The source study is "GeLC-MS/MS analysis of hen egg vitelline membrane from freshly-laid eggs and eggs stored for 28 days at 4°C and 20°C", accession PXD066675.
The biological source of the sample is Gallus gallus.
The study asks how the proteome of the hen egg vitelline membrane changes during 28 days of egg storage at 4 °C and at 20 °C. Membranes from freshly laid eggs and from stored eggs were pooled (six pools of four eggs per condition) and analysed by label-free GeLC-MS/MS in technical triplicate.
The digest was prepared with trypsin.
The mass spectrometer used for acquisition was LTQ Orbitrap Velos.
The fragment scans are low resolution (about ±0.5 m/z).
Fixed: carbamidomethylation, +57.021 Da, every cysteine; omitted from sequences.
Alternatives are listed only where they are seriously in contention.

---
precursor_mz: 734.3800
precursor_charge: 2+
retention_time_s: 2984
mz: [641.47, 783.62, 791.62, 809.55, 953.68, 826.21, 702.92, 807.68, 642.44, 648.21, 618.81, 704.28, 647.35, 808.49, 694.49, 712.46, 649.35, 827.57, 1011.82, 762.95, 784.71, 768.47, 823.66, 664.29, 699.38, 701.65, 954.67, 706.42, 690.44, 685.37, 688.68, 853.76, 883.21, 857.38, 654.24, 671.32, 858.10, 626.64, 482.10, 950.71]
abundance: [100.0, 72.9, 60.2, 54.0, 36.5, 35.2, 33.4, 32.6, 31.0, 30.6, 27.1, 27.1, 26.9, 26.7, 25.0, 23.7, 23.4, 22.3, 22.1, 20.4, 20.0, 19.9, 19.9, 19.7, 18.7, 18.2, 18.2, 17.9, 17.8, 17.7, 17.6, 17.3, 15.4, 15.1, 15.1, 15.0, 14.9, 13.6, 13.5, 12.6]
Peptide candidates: {"SSGPGEGLAAPLAQGR": "90%"}
Mods: none; Chemical formula: C61H102N20O22; Theoretical neutral mass: 1466.7478 Da; Explained intensity: 39%; Cleavages seen: 4 of 15; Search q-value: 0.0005; Protein match: Collagen alpha-1(XVIII) chain (A0A8V0ZQJ6); Protein positions: 887-902; Observed mass: 1466.745 Da
Fragment annotation: 641.47 -> y6, 783.62 -> y8, 809.55 -> b10-H2O, 953.68 -> y10, 642.44 -> y6 iso1, 694.49 -> y7-H2O, 712.46 -> y7, 827.57 -> b10, 784.71 -> y8 iso1, 954.67 -> y10 iso1, 685.37 -> b8